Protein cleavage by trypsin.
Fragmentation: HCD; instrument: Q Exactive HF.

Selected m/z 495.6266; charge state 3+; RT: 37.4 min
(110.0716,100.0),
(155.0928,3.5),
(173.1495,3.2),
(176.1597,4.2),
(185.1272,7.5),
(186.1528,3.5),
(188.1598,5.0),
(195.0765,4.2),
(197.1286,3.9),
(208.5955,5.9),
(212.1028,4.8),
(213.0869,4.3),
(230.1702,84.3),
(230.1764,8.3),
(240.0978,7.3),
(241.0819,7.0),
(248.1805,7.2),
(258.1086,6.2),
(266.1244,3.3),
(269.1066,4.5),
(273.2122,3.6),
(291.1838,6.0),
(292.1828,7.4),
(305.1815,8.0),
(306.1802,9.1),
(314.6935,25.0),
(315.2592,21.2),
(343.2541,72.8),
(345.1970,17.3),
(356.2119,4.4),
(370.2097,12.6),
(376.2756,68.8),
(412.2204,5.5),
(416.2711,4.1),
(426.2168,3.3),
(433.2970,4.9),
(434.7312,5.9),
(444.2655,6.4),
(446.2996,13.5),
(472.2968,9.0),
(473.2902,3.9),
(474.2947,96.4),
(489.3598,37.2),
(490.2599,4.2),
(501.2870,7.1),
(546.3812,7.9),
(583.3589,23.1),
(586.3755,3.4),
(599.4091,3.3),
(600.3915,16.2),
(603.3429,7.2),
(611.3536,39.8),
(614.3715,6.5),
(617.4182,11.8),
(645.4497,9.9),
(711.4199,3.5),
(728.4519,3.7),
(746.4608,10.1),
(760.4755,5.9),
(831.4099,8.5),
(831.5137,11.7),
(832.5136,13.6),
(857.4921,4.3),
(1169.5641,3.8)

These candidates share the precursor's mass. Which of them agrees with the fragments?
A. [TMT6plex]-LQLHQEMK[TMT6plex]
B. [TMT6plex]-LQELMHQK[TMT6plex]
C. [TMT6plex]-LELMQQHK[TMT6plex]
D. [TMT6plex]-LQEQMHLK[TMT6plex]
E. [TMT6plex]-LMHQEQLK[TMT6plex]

Choice E, [TMT6plex]-LMHQEQLK[TMT6plex]. The matched b and y ions number 2 for A, 2 for B, 3 for C, 3 for D and 10 for E.

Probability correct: 0.99
Ion assignments: 376.2756 [y1] | 489.3598 [y2] | 617.4182 [y3] | 746.4608 [y4] | 343.2541 [b1] | 474.2947 [b2] | 611.3536 [b3] | 306.1802 [b3 2+] | 370.2097 [b4 2+] | 434.7312 [b5 2+] | 599.4091 [y3-H2O] | 600.3915 [y3-NH3] | 728.4519 [y4-H2O] | 857.4921 [y5-NH3] | 426.2168 [b5-NH3 2+] | 315.2592 [a1] | 446.2996 [a2] | 583.3589 [a3] | 240.0978 [internal-QE-H2O] | 258.1086 [internal-QE] | 266.1244 [internal-HQ] | 269.1066 [internal-MH] | 110.0716 [immonium H] | 230.1702 [intact tag]